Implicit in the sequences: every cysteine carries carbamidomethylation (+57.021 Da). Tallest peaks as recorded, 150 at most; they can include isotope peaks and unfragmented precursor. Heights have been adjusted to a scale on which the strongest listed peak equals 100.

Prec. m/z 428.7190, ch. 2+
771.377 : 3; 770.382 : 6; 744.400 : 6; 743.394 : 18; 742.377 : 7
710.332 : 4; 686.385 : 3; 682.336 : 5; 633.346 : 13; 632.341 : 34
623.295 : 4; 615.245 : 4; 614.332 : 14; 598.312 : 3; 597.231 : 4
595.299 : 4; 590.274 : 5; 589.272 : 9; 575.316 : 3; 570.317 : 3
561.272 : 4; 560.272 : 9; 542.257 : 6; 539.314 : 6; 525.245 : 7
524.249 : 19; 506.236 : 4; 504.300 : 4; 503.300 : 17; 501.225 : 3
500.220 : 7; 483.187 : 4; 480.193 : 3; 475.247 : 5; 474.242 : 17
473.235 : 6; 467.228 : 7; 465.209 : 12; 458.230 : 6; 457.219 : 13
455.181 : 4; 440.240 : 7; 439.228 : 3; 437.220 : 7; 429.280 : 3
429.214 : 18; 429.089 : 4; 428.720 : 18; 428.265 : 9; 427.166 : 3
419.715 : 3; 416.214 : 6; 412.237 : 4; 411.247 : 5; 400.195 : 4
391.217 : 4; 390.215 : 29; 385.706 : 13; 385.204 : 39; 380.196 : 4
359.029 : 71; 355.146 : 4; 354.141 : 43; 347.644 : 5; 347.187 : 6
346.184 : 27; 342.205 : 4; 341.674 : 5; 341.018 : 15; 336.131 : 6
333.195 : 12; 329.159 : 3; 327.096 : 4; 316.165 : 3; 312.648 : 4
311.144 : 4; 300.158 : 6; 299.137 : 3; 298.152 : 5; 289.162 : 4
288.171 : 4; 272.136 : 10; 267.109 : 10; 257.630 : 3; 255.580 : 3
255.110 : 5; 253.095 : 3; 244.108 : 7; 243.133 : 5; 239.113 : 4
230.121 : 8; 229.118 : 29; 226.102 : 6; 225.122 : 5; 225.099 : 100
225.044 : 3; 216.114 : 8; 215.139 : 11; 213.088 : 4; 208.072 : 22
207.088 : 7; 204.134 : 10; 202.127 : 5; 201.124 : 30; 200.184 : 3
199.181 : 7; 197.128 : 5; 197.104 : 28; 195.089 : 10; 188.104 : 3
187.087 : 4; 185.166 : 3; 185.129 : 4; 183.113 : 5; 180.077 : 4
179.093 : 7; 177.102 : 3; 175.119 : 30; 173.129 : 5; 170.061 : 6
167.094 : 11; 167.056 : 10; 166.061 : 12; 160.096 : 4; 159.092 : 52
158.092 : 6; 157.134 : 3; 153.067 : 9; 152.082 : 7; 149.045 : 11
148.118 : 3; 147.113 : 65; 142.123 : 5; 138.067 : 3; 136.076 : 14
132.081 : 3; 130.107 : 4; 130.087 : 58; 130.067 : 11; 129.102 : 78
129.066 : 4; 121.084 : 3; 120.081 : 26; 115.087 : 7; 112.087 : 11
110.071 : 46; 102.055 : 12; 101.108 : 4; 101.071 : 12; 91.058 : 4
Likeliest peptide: SHEIGWK (confidence 0.99)
Mods: none
Calculated monoisotopic mass: 855.4239 Da
Mass error: -0.5 ppm
Intensity explained: 49%
Bond coverage: 6 of 6
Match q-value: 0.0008
Neutral mass: 855.423 Da
Residues the ladder does not order: none
Fragment assignments:
147.11,y1
333.20,y2
390.22,y3
503.30,y4
632.34,y5
385.20,y6²⁺
225.10,b2
354.14,b3
467.23,b4
524.25,b5
710.33,b6
129.10,y1-H2O
130.09,y1-NH3
316.17,y2-NH3
614.33,y5-H2O
207.09,b2-H2O
336.13,b3-H2O
506.24,b5-H2O
197.10,a2
439.23,a4
682.34,a6
419.72,precursor-H2O²⁺
428.72,precursor²⁺
215.14,int EI-CO
216.11,int GW-CO
239.11,int HE-CO
243.13,int EI
244.11,int GW
267.11,int HE
300.16,int EIG
380.20,int HEI
101.11,imm. K
102.06,imm. E
110.07,imm. H
159.09,imm. W
130.11,y1-H2O 13C
148.12,y1 13C
160.10,imm. W 13C
226.10,b2 13C
355.15,b3 13C
385.71,y6²⁺ 13C
391.22,y3 13C
504.30,y4 13C
633.35,y5 13C

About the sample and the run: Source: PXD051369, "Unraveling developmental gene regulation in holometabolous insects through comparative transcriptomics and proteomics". Organism of origin: Bombyx mori. The sample: material: whole animal; time: egg, freshly laid (white); stage: egg. Digestion protease: trypsin. Data were collected with HCD fragmentation on Orbitrap Exploris 480.